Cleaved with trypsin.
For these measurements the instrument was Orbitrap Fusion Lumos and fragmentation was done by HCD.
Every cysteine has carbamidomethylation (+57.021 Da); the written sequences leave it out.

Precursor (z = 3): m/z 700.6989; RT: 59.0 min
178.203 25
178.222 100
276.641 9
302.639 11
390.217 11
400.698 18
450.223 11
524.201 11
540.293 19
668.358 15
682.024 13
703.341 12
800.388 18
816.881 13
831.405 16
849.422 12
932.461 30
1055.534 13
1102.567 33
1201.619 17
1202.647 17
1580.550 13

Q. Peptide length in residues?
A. 16 residues in total.

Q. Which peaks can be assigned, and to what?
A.
m/z 540.293: y4
m/z 668.358: y5 +Q
m/z 831.405: y6 +Y
m/z 932.461: y7 +T
m/z 1102.567: y9 +GI
m/z 1201.619: y10 +V
m/z 390.217: b2 +K(gg)F
m/z 800.388: b5 +ICH
m/z 400.698: b5++
m/z 450.223: b6++ +V
m/z 1055.534: b8 +VG
m/z 849.422: b13++

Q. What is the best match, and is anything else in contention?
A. K(gg)FICHVVGITYQHIDR
Confidence: 99%
Also possible: none found

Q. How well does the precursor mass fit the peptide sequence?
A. m/z calculated: 700.6984. Resulting error: +0.7 ppm.

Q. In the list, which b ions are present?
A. b2, b5, b6, b8 and b13.

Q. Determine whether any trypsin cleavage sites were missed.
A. There are none.

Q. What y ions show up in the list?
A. y4, y5, y6, y7, y9 and y10.